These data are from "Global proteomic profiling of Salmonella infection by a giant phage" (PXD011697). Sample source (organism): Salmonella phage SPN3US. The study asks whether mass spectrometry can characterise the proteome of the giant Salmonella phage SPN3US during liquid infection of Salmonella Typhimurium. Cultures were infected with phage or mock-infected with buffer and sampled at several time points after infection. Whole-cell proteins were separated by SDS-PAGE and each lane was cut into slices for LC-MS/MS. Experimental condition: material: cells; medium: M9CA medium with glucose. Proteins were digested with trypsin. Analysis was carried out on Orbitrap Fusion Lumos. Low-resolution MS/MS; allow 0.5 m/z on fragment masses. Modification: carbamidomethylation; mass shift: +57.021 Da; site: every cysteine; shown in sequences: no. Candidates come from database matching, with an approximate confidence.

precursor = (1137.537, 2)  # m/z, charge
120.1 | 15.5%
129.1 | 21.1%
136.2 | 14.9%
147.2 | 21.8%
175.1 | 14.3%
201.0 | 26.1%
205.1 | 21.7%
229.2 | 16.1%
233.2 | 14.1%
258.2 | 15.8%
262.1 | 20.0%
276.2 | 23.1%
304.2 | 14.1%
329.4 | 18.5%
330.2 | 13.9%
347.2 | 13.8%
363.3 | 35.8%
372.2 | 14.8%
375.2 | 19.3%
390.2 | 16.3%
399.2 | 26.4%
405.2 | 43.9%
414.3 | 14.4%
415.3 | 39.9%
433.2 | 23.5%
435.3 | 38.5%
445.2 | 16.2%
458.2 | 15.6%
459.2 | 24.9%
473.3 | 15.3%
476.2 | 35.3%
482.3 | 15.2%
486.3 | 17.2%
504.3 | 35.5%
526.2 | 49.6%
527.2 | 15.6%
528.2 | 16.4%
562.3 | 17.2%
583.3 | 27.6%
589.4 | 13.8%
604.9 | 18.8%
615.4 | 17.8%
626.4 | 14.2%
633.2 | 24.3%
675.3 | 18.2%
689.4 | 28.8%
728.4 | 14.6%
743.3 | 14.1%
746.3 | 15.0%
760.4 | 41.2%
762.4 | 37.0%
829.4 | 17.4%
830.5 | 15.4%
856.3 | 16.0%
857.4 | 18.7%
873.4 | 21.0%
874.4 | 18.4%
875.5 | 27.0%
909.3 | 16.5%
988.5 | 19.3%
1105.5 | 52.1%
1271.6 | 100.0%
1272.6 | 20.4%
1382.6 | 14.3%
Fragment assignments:
* 147.2 = y1+
* 276.2 = y2+
* 363.3 = y3+
* 526.2 = y4+
* 689.4 = y5+
* 760.4 = y6+
* 873.4 = y7+
* 988.5 = y8+
* 1271.6 = y10+
* 201.0 = b2+
* 405.2 = b4+
* 504.3 = b5+
* 633.2 = b6+
* 762.4 = b7+
* 875.5 = b8+
* 129.1 = y1-H2O+
* 258.2 = y2-H2O+
* 486.3 = b5-H2O+
* 615.4 = b6-H2O+
* 857.4 = b8-H2O+
* 120.1 = immonium F
* 136.2 = immonium Y
* 527.2 = y4+ isotope
* 1272.6 = y10+ isotope
Peptide: AEFGVEELQPWDIAYYSEK (prob. 99%)
Modified residues: none; Formula: C106H148N22O34; Matched intensity: 47%